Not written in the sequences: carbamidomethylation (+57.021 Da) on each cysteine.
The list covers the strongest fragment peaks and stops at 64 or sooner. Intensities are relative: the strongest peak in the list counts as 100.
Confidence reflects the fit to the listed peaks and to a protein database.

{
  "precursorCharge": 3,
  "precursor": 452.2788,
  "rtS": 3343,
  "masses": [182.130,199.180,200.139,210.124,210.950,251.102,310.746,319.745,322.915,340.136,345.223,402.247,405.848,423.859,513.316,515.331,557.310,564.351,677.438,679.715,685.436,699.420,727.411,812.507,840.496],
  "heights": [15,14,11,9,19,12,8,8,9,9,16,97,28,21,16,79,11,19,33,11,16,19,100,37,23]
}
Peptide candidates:
1. IRGETLGIIGLGR (confidence 0.99)
Elemental formula: C59H107N19O17 | Precursor mass error: +3.9 ppm | Share of listed intensity explained: 57% | From protein: C-terminal-binding protein 1 (CTBP1, Q13363) | Protein's organism: Homo sapiens | Observed mass: 1353.815 Da
Peak identities:
  345.223 y3
  402.247 y4
  515.331 y5
  557.310 b5
  685.436 y7
  699.420 a7
  727.411 b7
  840.496 b8

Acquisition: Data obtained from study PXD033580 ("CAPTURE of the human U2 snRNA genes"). Sample: Homo sapiens. Recorded for this sample: strain: HEK293 stably expressing dCas9BAP and BirA; material: crosslinked chromatin; treatment: PSE guide RNA (G6); time: 24 h after guide transfection; extract: streptavidin pull-down of biotinylated dCas9. The protease here was trypsin. Fragment spectra were generated by HCD and measured on Q Exactive.